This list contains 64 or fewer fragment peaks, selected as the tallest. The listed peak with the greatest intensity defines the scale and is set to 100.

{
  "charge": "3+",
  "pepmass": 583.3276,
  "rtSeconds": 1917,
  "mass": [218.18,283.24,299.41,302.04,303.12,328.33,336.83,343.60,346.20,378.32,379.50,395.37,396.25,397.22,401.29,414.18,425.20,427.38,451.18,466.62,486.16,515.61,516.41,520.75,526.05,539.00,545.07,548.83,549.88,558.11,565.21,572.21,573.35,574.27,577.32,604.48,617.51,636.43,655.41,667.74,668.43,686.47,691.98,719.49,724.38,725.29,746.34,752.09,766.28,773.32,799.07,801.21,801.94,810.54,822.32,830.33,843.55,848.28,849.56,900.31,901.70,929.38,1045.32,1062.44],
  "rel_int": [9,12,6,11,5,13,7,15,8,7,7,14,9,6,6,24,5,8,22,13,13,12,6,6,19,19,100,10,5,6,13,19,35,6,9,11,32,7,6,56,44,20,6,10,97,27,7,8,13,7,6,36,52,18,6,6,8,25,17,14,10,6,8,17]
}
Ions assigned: [(218.18, "y2 +AK"), (573.35, "y6"), (686.47, "y7 +L"), (401.29, "y8++ +D"), (900.31, "y9 +V"), (451.18, "y9++"), (515.61, "y10++ +E"), (617.51, "y12++ +GF"), (667.74, "y13++ +T"), (724.38, "y14++ +L"), (526.05, "y15+++ +K"), (545.07, "y16+++ +G"), (414.18, "b4"), (572.21, "b6 +TG"), (719.49, "b7 +F"), (848.28, "b8 +E"), (1062.44, "b10 +VD"), (766.28, "b15++"), (830.33, "b8-H2O"), (929.38, "b9-H2O"), (801.21, "b16++ or y8"), (577.32, "prec-H2O+++"), (574.27, "y6 M+1")]
What it could be:
  DGKLTGFEVDLGKAVAK	very high, 99%
Error: +5.4 ppm; Share of listed intensity explained: 56%; Backbone bonds with an ion: 12 of 16; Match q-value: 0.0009; Precursor neutral mass: 1746.961 Da; Stretches of unproven order: G12-V15, A16-K17

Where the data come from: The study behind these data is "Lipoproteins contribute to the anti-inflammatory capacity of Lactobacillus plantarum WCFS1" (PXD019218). The sample under study is from Lactiplantibacillus plantarum WCFS1. The sample: strain: WCFS1; material: culture supernatant proteins; medium: chemically defined medium; extract: TCA precipitation, SDS-PAGE gel slices; genotype: lgt deletion mutant; fraction: gel slice 5. The proteins underwent trypsin digestion. The instrument in this experiment was LTQ Orbitrap; ions were fragmented by CID. The fragment scans are low resolution (about ±0.5 m/z).